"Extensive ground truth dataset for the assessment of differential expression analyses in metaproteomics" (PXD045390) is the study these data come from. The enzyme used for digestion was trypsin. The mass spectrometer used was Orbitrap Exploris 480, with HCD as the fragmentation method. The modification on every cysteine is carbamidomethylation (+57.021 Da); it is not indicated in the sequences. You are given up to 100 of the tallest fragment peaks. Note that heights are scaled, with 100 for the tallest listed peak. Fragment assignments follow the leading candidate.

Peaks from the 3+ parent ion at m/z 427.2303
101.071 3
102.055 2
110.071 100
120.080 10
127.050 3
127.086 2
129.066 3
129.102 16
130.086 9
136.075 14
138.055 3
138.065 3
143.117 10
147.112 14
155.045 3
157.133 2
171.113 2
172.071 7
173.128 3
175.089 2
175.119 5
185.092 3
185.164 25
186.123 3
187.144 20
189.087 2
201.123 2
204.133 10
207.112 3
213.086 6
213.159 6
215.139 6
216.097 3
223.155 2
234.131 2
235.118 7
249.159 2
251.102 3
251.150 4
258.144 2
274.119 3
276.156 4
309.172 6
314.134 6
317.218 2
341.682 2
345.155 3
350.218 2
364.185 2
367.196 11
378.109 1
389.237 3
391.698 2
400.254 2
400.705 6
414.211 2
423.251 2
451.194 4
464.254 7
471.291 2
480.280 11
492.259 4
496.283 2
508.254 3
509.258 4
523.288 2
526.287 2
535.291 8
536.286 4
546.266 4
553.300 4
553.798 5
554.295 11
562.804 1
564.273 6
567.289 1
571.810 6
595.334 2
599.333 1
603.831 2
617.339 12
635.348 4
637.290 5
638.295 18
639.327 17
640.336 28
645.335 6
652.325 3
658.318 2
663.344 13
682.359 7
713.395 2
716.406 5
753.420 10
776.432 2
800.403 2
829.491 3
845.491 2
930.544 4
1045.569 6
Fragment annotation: 147.112 (y1 +K), 204.133 (y2 +G), 367.196 (y3 +Y), 480.280 (y4 +L), 617.339 (y5 +H), 309.172 (y5^2), 716.406 (y6 +V), 829.491 (y7 +L), 930.544 (y8 +T), 1045.569 (y9 +D), 523.288 (y9^2), 571.810 (y10^2 +P), 235.118 (b2 +HP), 451.194 (b4 +DT), 564.273 (b5 +L), 663.344 (b6 +V), 800.403 (b7 +H), 400.705 (b7^2), 567.289 (b10^2 +LYG), 129.102 (y1-H2O), 130.086 (y1-NH3), 186.123 (y2-H2O), 562.804 (y10-H2O^2), 546.266 (b5-H2O), 645.335 (b6-H2O), 391.698 (b7-H2O^2), 536.286 (a5), 635.348 (a6), 185.092 (int. PD-CO), 185.164 (int. LV-CO), 187.144 (int. TL-CO), 213.086 (int. PD), 213.159 (int. LV), 215.139 (int. TL), 223.155 (int. HL-CO), 251.150 (int. HL), 314.134 (int. PDT), 350.218 (int. LVH), 414.211 (int. HLY), 526.287 (int. PDTLV), 110.071 (immonium H), 136.075 (immonium Y)
First choice: HPDTLVHLYGK
ID confidence: secure
Mods: none
Calculated monoisotopic mass: 1278.6721 Da
Precursor mass error: -2.3 ppm
Explained intensity: 60%
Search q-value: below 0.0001